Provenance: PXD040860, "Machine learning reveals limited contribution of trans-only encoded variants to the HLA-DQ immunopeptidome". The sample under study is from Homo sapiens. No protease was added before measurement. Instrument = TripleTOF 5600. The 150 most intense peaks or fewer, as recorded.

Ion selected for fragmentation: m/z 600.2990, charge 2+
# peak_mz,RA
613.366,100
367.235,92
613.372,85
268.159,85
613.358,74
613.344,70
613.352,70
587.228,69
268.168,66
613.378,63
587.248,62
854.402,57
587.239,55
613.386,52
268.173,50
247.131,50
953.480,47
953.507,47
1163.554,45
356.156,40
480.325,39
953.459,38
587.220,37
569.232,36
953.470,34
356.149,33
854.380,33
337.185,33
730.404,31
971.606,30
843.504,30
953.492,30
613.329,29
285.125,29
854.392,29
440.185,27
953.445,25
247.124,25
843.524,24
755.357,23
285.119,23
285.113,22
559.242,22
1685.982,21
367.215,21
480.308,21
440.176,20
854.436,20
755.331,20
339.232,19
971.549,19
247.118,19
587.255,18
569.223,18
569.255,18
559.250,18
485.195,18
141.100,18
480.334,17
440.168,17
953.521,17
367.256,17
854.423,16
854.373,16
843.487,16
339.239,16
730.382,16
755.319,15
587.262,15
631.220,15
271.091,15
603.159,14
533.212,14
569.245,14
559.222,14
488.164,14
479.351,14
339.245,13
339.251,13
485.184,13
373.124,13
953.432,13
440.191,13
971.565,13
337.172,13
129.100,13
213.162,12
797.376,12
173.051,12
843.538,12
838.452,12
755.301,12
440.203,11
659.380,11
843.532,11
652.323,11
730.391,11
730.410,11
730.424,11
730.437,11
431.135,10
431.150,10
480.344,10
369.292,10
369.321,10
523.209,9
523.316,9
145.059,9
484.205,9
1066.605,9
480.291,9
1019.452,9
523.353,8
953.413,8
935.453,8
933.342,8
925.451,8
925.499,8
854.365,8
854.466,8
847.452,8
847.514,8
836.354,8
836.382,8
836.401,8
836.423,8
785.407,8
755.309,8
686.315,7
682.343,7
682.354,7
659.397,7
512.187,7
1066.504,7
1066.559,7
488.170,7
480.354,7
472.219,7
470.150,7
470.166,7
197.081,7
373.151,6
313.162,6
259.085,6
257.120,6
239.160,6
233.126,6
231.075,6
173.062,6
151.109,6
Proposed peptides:
* GDEEGVPAVVID [probable]
Elemental formula: C51H82N12O21 | Calculated mass: 1198.5717 Da | Mass error: +9.7 ppm | Source protein: Plastin-2 (LCP1, P13796) | Location: 310-321 | Neutral mass: 1198.583 Da | Residues the ladder does not order: G1-E4, P7-A8
Fragment annotation: 247.131 is y(2), 613.358 is y(6), 431.135 is b(4), 488.164 is b(5), 587.228 is b(6), 755.319 is b(8), 854.392 is b(9), 953.459 is b(10), 1066.559 is b(11), 470.150 is b(5)-H2O, 569.223 is b(6)-H2O, 836.382 is b(9)-H2O, 935.453 is b(10)-H2O, 145.059 is a(2), 559.242 is a(6)